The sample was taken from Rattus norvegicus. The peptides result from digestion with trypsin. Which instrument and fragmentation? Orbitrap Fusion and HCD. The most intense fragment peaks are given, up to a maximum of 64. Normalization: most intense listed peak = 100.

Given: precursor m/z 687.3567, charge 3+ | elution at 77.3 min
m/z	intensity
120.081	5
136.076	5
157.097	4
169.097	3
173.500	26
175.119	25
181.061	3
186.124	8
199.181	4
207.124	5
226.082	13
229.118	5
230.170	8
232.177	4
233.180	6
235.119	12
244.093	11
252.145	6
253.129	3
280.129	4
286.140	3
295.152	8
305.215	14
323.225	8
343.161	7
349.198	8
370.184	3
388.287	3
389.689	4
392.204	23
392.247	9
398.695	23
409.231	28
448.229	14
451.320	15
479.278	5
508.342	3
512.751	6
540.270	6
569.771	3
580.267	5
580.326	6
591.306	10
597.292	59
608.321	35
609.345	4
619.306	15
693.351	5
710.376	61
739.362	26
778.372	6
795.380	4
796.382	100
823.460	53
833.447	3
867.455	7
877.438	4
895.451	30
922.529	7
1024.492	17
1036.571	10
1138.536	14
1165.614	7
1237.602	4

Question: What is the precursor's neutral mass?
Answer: M = (m/z − 1.00728) × 3 = 2059.048 Da.

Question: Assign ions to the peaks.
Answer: b5 at 796.38, y6 at 710.38, y5 at 597.29, y7 at 823.46, b3 at 608.32, b6 at 895.45, y3 at 409.23, b4 at 739.36, y1 at 175.12, y3-NH3 at 392.20, b7 at 1024.49, cleaved tag at 305.22, b8 at 1138.54, internal-EN-H2O at 226.08, internal-PH at 235.12, internal-EN at 244.09, y9 at 1036.57, b1 at 392.25, y2-NH3 at 295.15, a6 at 867.46, y8 at 922.53, internal-VEN at 343.16, y10 at 1165.61, a3 at 580.33, y4 at 540.27, b5-H2O at 778.37, b2 at 479.28, internal-VE at 229.12, y5-NH3 at 580.27, y6-NH3 at 693.35, internal-PH-CO at 207.12, b6-H2O at 877.44, b9 at 1237.60, internal-GV at 157.10, internal-GVE at 286.14

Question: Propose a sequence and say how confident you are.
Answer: (tmtpro)-SSEMGVENVILGMPHR [99%]

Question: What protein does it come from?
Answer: 2-oxoglutarate dehydrogenase-like, mitochondrial (Ogdhl, D3ZQD3), residues 284 to 299.

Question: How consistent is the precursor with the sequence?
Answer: Error in ppm: -1.6 (calculated m/z 687.3578).

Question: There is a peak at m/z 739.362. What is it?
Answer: Identity of m/z 739.362: b4 - the first 4 residues (SSEM), charge 1+.

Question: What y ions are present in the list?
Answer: y1, y3, y4, y5, y6, y7, y8, y9 and y10.